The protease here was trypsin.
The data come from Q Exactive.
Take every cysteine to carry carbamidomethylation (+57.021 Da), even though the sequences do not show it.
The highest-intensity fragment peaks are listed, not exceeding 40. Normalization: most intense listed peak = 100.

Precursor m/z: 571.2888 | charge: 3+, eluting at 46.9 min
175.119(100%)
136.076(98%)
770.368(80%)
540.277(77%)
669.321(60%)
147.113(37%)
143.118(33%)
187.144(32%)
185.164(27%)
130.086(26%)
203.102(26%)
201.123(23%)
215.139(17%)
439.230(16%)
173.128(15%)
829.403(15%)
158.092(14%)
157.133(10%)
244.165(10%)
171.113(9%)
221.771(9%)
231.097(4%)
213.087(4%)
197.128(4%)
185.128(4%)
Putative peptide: DGTKIQEGLTETTYR (90%)
Molecular formula: C72H118N20O28 | Precursor error: +1.2 ppm | Explained intensity: 78% | Cleavages seen: 6 of 14 | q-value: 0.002 | Precursor neutral mass: 1710.845 Da
Interpreted peaks: {"y1": 175.119, "Imm-Y": 136.076, "y6": 770.368, "y4": 540.277, "y5": 669.321, "internal-GL-28": 143.118, "internal-LT-28": 187.144, "internal-TT": 203.102, "internal-LT": 215.139, "y3": 439.230, "b8": 829.403, "y1-17": 158.092, "internal-GL": 171.113, "internal-TE": 231.097, "internal-TE-18": 213.087, "internal-LT-18": 197.128}